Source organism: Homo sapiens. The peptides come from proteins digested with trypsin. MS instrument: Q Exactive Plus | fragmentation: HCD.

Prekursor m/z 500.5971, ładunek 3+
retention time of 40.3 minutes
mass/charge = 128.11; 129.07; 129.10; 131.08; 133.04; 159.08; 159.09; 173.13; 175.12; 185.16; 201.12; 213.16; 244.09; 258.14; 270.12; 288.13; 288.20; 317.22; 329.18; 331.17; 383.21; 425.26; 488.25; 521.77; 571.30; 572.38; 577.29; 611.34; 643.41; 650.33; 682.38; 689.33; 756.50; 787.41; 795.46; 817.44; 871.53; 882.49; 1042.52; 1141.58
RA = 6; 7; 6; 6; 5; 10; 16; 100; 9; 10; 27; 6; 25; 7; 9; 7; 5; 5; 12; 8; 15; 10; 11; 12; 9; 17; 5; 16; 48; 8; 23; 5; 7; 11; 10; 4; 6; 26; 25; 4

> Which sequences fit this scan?
TVSAVC(cam)SLAWHIR
Certainty: 0.99
Competing matches: -

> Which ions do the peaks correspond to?
  173.13 a2
  201.12 b2
  882.49 y7
  1042.52 y8
  682.38 y5
  159.09 imm. W
  611.34 y4
  521.77 y8^2
  795.46 y6
  425.26 y3
  159.08 int(SA)
  571.30 y9^2
  175.12 y1
  650.33 y11^2
  258.14 int(VSA)
  131.08 int(SA-CO)
  133.04 imm. C(cam)
  288.20 y2
  1141.58 y9

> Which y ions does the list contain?
y1, y2, y3, y4, y5, y6, y7, y8, y9 and y11.

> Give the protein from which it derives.
Lysine-specific demethylase 9 (RSBN1, Q5VWQ0), residues 688 to 700; it is shared, with other genes numbering 1.

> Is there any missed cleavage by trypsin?
None.